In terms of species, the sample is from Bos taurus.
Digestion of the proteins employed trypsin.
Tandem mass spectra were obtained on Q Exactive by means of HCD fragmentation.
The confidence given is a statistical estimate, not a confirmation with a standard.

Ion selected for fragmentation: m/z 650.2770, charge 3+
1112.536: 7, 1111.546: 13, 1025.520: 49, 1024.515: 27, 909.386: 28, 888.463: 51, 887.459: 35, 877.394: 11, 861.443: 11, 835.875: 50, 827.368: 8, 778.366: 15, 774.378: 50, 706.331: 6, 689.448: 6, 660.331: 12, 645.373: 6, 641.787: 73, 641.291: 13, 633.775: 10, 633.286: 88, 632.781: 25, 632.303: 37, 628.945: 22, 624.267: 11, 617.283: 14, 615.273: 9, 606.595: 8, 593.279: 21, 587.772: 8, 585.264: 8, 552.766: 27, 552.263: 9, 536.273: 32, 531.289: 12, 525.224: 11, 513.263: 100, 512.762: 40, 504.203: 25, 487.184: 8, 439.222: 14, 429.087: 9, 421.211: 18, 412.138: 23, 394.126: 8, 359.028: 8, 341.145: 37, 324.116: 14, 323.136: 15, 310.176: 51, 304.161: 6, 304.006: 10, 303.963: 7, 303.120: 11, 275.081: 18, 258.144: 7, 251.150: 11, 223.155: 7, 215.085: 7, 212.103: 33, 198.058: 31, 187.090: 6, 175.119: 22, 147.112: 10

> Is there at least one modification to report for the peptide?
Yes, the peptide carries oxidation on M2 and deamidation on N3.

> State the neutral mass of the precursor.
Mass (neutral) 1947.809 Da, computed as (m/z − 1.00728) × 3.

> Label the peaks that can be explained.
147.112 -> y1 +K, 645.373 -> y5, 861.443 -> y7 +SE, 1024.515 -> y8 +Y, 512.762 -> y8^2, 1111.546 -> y9 +S, 706.331 -> y11^2 +HY, 778.366 -> y13^2 +GS, 835.875 -> y14^2 +N[Deamidated], 909.386 -> y15^2 +M[Oxidation], 606.595 -> y15^3, 258.144 -> y2-H2O, 827.368 -> y14-NH3^2, 877.394 -> y15-CH4SO^2, 215.085 -> b2-CH4SO, 628.945 -> parent-CH4SO^3

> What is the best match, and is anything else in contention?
{"MM[Oxidation]N[Deamidated]GSHYSYSENRVEK": 0.85, "M[Oxidation]MN[Deamidated]GSHYSYSENRVEK": 0.15}